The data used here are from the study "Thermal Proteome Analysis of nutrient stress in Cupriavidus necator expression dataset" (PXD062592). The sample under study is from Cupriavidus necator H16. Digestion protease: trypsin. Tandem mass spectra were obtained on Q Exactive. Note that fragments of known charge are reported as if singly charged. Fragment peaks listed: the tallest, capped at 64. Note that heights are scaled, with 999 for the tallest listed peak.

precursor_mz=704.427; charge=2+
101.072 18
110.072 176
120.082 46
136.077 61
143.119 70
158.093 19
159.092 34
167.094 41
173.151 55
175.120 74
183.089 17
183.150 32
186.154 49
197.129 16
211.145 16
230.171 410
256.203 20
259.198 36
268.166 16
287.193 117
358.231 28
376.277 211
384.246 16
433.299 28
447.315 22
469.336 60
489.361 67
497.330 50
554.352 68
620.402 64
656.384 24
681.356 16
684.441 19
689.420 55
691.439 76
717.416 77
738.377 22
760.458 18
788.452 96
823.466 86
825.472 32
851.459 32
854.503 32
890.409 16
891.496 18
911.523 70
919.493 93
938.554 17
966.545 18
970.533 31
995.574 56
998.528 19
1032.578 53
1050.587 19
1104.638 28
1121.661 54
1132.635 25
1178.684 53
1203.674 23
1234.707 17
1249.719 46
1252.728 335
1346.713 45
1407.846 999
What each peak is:
376.277,y1 +K[+229.1629]
489.361,y2 +I
620.402,y3 +M
691.439,y4 +A
854.503,y5 +Y
911.523,y6 +G
1121.661,y8 +PL
287.193,b1 +[+229.1629]-G
384.246,b2 +P
497.330,b3 +L
554.352,b4 +G
717.416,b5 +Y
788.452,b6 +A
919.493,b7 +M
1032.578,b8 +I
1104.638,y8-17
259.198,a1
469.336,a3
689.420,a5
760.458,a6
891.496,a7
1407.846,precursor
268.166,internal PLG
136.077,immonium Y
230.171,whole tag
Match: [+229.1629]-GPLGYAMIK[+229.1629]
How sure: 0.99
PTMs: a TMT 6/10/11-plex tag on the N-terminus and a TMT 6/10/11-plex tag on K9
Molecular formula: C60[13C]8H112N12[15N]2O15S
Measured neutral mass: 1406.839 Da
Order not fixed by the main ion series: none